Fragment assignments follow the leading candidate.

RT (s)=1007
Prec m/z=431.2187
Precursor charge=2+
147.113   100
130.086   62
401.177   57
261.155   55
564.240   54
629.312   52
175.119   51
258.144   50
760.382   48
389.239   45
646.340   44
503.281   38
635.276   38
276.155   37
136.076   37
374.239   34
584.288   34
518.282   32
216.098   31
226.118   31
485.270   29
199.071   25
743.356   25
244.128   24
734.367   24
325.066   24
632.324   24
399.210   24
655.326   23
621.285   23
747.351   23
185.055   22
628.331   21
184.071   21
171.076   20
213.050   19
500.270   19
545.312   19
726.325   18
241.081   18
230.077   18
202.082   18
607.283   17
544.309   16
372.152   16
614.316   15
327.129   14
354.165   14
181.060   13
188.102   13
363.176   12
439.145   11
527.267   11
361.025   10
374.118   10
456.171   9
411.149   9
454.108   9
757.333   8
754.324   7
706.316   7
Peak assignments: y1 = 147.11, y1-17 = 130.09, y5-17 = 629.31, y2-18 = 258.14, y6 = 760.38, y3 = 389.24, y5 = 646.34, y2 = 276.16, y4 = 518.28, b2 = 216.10, b2-17 = 199.07, y6-17 = 743.36, y5-18 = 628.33, y4-18 = 500.27, internal NQE = 372.15, b3-17 = 327.13, a2 = 188.10, b4-17 = 456.17
Possible sequences:
- TNQELEK, near certain, 99%
Chemical formula: C35H60N10O15
Mass error: -1.3 ppm
Bond coverage: 6 of 6
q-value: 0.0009
From protein: Rac GTPase-activating protein 1 (Racgap1, Q9WVM1)
Location: 48-54
Precursor neutral mass: 860.423 Da
Stretches of unproven order: none
Looks chimeric with: REDYAAGQSHR (3+), giving y1 = 175.12, y3 = 399.21, b3 = 401.18, y4 = 527.27, b4 = 564.24, y5 = 584.29, b5 = 635.28, y6 = 655.33, b6 = 706.32

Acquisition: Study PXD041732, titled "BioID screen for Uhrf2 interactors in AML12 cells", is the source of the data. The specimen is from Mus musculus. Digestion enzyme: trypsin. Measured on Q Exactive HF.